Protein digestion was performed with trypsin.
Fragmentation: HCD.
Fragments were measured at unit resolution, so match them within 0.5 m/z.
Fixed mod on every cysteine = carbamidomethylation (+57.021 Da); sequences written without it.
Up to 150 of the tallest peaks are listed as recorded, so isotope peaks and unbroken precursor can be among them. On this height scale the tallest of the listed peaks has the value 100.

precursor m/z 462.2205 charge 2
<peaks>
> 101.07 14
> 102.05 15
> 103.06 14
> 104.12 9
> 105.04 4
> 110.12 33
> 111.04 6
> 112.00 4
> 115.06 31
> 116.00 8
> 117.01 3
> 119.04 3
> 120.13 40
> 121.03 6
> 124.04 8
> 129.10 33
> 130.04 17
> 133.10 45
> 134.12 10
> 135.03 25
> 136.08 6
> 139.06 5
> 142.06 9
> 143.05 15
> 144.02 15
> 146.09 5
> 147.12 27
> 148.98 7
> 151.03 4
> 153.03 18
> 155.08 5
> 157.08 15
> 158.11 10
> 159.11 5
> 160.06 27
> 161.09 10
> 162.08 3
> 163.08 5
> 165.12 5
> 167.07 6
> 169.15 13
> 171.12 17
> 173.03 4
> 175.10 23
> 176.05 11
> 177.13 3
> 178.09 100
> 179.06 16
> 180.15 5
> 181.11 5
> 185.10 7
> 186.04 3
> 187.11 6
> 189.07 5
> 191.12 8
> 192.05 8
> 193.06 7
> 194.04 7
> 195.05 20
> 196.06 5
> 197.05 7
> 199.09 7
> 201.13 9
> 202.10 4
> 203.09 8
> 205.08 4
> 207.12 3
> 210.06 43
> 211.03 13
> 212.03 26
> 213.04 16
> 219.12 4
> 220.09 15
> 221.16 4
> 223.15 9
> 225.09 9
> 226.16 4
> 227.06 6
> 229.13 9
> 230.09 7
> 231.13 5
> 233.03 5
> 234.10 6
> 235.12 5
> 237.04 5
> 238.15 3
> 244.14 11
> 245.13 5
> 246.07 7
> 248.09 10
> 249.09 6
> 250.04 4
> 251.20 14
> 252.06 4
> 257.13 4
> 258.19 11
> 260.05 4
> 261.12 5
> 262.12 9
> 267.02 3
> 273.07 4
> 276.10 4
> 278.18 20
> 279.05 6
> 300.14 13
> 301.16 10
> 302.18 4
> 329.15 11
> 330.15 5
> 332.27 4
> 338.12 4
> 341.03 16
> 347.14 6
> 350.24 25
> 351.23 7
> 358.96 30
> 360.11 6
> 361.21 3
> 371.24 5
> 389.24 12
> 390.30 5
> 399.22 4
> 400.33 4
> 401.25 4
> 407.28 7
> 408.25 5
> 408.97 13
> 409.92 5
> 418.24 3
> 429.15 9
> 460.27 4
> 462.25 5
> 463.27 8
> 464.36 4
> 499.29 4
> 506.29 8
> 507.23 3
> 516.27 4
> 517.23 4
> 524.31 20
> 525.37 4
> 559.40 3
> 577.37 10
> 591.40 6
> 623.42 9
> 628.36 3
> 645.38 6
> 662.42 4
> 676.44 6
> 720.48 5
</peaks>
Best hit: CSVAVEMK - 90%
Chemical formula: C37H66N10O13S2; Mass error: +1.3 ppm; Matched intensity: 13%; Bonds covered: 6 of 7; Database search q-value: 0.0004; Precursor neutral mass: 922.426 Da; Order not fixed by the main ion series: C1-S2
Peak identities: y1-H2O (129.10); a1 (133.10); y1 (147.12); a2 (220.09); b2 (248.09); y2 (278.18); b3-H2O (329.15); b3 (347.14); y3 (407.28); b4 (418.24); y4 (506.29); y4 isotope (507.23); b5 (517.23); y5 (577.37)